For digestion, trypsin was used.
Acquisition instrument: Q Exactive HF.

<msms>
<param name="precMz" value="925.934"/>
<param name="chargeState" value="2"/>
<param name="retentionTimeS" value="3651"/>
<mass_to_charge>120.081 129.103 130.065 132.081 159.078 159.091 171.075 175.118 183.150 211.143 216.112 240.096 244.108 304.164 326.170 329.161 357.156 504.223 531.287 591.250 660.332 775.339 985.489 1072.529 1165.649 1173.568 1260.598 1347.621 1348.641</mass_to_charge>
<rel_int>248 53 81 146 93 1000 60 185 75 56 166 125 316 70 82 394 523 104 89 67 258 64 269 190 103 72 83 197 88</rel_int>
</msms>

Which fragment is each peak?
175.118 -> y1, 304.164 -> y2, 531.287 -> y4, 660.332 -> y5, 985.489 -> y8, 1072.529 -> y9, 1173.568 -> y10, 1260.598 -> y11, 1347.621 -> y12, 171.075 -> b2, 357.156 -> b3, 504.223 -> b4, 591.250 -> b5, 329.161 -> a3, 183.150 -> internal PL-CO, 211.143 -> internal PL, 216.112 -> internal GW-CO, 244.108 -> internal GW, 326.170 -> internal PLD, 120.081 -> immonium F, 159.091 -> immonium W

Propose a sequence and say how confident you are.
[Acetyl]-AGWFSSTSPLDEQVER, probability 99%

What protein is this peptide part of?
Vacuolar protein sorting-associated protein 27 (vps27, Q4WHN8, Aspergillus fumigatus), residues 2 to 17 (other genes whose proteins hold it: 4).